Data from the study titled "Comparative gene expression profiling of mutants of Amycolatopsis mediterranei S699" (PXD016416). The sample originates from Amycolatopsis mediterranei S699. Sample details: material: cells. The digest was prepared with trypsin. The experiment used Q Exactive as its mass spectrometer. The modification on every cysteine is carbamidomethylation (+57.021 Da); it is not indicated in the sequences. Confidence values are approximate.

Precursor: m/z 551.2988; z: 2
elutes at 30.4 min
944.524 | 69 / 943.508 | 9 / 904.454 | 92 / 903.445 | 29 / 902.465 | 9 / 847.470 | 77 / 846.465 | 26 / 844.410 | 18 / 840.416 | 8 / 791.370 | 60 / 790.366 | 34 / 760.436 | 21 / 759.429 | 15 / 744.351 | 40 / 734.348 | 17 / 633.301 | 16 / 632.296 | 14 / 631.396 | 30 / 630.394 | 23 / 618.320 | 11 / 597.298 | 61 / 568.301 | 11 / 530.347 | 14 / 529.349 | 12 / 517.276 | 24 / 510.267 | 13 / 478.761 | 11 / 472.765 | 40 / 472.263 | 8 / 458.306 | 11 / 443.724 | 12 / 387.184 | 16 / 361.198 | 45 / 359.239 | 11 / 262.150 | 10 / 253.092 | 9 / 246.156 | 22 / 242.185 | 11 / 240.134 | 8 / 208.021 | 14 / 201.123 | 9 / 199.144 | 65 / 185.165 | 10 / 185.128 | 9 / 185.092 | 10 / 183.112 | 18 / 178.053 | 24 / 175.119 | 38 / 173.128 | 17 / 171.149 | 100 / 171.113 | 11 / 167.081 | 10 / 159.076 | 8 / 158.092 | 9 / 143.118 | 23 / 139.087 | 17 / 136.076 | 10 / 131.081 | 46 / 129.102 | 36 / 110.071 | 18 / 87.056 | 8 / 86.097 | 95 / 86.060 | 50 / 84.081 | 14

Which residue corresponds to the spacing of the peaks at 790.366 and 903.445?
Observed difference: 113.079. Matching residue: leucine or isoleucine (L/I). Residue mass: 113.084.

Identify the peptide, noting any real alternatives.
{"VVLGTDAAEAR": "99%"}

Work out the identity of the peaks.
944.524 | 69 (?) / 943.508 | 9 (?) / 904.454 | 92 (?) / 903.445 | 29 (y9+) / 902.465 | 9 (?) / 847.470 | 77 (?) / 846.465 | 26 (?) / 844.410 | 18 (?) / 840.416 | 8 (?) / 791.370 | 60 (?) / 790.366 | 34 (y8+) / 760.436 | 21 (?) / 759.429 | 15 (?) / 744.351 | 40 (?) / 734.348 | 17 (?) / 633.301 | 16 (?) / 632.296 | 14 (y6+) / 631.396 | 30 (?) / 630.394 | 23 (?) / 618.320 | 11 (?) / 597.298 | 61 (?) / 568.301 | 11 (?) / 530.347 | 14 (?) / 529.349 | 12 (?) / 517.276 | 24 (y5+) / 510.267 | 13 (?) / 478.761 | 11 (?) / 472.765 | 40 (?) / 472.263 | 8 (?) / 458.306 | 11 (?) / 443.724 | 12 (y9-NH3++) / 387.184 | 16 (internal LGTD) / 361.198 | 45 (?) / 359.239 | 11 (?) / 262.150 | 10 (?) / 253.092 | 9 (?) / 246.156 | 22 (y2+) / 242.185 | 11 (?) / 240.134 | 8 (?) / 208.021 | 14 (?) / 201.123 | 9 (?) / 199.144 | 65 (b2+) / 185.165 | 10 (?) / 185.128 | 9 (?) / 185.092 | 10 (?) / 183.112 | 18 (?) / 178.053 | 24 (?) / 175.119 | 38 (y1+) / 173.128 | 17 (?) / 171.149 | 100 (a2+) / 171.113 | 11 (?) / 167.081 | 10 (?) / 159.076 | 8 (?) / 158.092 | 9 (y1-NH3+) / 143.118 | 23 (?) / 139.087 | 17 (?) / 136.076 | 10 (?) / 131.081 | 46 (?) / 129.102 | 36 (?) / 110.071 | 18 (?) / 87.056 | 8 (?) / 86.097 | 95 (imm. L/I) / 86.060 | 50 (?) / 84.081 | 14 (?)

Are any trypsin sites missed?
Zero.